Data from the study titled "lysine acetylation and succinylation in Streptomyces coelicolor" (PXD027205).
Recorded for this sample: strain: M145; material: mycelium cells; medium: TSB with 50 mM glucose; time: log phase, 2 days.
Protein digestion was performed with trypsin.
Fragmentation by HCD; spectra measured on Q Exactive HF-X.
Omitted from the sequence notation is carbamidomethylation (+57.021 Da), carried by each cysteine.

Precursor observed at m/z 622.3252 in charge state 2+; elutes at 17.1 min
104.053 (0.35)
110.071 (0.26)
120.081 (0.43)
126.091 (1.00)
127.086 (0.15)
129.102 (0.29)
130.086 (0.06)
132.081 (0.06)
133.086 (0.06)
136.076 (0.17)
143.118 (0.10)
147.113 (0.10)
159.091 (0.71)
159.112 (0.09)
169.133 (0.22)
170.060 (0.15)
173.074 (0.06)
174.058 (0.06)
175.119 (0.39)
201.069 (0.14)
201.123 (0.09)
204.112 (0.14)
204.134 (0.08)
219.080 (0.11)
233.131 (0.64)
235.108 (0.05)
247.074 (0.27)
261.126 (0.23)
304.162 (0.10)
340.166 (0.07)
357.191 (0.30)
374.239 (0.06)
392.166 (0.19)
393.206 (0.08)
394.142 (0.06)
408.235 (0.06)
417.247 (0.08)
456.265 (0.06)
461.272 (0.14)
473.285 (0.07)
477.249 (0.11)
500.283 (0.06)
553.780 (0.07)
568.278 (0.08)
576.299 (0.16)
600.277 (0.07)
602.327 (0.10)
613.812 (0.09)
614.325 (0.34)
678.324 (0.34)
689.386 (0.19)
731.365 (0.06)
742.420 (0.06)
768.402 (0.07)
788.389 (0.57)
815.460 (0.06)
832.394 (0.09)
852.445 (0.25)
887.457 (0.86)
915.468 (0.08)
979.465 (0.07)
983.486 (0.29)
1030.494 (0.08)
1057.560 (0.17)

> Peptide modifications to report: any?
Yes. On the peptide: acetylation on K2.

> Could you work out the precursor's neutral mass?
(m/z − 1.00728) × 2 = 1242.636 Da.

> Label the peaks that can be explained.
| m/z | ion |
|---|---|
| 175.119 | y1 |
| 473.285 | y4 |
| 602.327 | y5 |
| 731.365 | y6 |
| 788.389 | y7 |
| 887.457 | y8 |
| 1057.560 | y9 |
| 357.191 | b2 |
| 456.265 | b3 |
| 340.166 | b2-NH3 |
| 613.812 | parent-NH3++ |
| 126.091 | imm(K(ac)-NH3) |
| 143.118 | imm(K(ac)) |
| 159.091 | imm(W) |

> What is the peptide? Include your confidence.
  WK[Acetyl]VGEENALR | 99%